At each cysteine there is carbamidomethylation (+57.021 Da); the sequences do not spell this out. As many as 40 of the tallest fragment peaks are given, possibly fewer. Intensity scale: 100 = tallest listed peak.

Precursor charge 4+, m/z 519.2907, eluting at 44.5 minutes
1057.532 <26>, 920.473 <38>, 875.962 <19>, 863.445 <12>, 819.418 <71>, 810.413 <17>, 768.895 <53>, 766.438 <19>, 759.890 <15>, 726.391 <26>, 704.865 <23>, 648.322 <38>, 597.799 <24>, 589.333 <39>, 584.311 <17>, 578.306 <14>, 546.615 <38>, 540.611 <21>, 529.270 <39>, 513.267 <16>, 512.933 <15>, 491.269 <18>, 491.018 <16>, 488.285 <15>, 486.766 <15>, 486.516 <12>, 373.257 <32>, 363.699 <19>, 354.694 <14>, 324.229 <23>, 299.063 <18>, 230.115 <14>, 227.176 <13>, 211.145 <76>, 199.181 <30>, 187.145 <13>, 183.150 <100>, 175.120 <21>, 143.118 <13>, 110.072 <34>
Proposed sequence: LPLLTGAITHHGHHTDVVR
Match confidence: 99%
Modifications: none
Molecular formula: C92H148N30O25
Calculated monoisotopic mass: 2073.1232 Da
Intensity explained: 88%
Protein: Armadillo repeat-containing protein 6 (ARMC6, Q6NXE6)
Order taken from the database: G6-A7
What each peak is: y1 at 175.120, y3 at 373.257, y4 at 488.285, y5 at 589.333, y6 at 726.391, y6^2 at 363.699, y7 at 863.445, y8 at 920.473, y9 at 1057.532, y9^2 at 529.270, y10^2 at 597.799, y11^2 at 648.322, y12^2 at 704.865, y14^2 at 768.895, y14^3 at 512.933, y15^2 at 819.418, y15^3 at 546.615, y16^2 at 875.962, y16^3 at 584.311, y18^4 at 491.018, b2 at 211.145, b3 at 324.229, y6-H2O^2 at 354.694, y14-H2O^2 at 759.890, y15-H2O^2 at 810.413, a2 at 183.150, internal-LL-CO at 199.181, internal-LL at 227.176, internal-TGA at 230.115, Imm-H at 110.072, y18^4 iso1 at 491.269, y14^3 iso1 at 513.267

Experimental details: In terms of species, the sample is from Homo sapiens. For these spectra the fragmentation method was HCD.